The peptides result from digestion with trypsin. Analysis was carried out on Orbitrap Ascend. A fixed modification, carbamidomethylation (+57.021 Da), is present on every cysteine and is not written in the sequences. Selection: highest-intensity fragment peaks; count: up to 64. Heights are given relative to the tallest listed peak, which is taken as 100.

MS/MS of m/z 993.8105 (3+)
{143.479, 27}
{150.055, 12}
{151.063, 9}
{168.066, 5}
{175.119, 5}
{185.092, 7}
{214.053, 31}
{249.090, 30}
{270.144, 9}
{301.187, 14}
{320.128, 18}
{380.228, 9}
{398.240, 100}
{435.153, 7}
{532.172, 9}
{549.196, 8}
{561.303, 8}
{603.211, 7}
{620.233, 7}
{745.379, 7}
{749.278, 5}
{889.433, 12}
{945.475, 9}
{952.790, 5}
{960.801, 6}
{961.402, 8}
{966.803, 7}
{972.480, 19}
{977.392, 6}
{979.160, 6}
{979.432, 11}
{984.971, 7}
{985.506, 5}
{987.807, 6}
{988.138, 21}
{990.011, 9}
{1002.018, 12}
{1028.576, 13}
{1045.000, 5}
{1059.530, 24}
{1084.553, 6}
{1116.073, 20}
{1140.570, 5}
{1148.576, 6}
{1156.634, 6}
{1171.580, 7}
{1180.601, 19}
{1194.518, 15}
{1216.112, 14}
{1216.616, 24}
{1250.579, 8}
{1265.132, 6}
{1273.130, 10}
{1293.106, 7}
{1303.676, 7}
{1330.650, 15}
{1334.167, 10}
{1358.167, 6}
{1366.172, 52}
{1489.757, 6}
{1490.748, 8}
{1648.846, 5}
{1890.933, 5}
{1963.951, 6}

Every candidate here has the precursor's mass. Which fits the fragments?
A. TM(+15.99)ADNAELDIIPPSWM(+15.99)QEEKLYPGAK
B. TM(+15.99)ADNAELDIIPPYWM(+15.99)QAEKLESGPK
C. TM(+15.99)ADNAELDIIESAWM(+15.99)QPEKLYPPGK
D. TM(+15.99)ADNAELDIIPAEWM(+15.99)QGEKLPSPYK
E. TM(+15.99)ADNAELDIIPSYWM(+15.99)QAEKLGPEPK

Option: C; peptide: TM(+15.99)ADNAELDIIESAWM(+15.99)QPEKLYPPGK.

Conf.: 0.99
Labelled peaks:
b2-CH4SO 185.092
b2 249.090
y3 301.187
b3 320.128
y4-H2O 380.228
y4 398.240
b4 435.153
b5-NH3 532.172
b5 549.196
y5 561.303
b6-NH3 603.211
b6 620.233
y12²⁺ 745.379
b7 749.278
y16²⁺ 945.475
precursor-CH4SO³⁺ 972.480
b9 977.392
precursor-H2O³⁺ 987.807
precursor-NH3³⁺ 988.138
y17²⁺ 1002.018
y9 1028.576
y18²⁺ 1059.530
y19²⁺ 1116.073
y10 1156.634
y20-H2O²⁺ 1171.580
y20²⁺ 1180.601
y21²⁺ 1216.112
y21²⁺ M+1 1216.616
y22²⁺ 1273.130
y11 1303.676
y23²⁺ 1330.650
y24-CH4SO²⁺ 1334.167
y24²⁺ 1366.172
y12 1489.757
y12 M+1 1490.748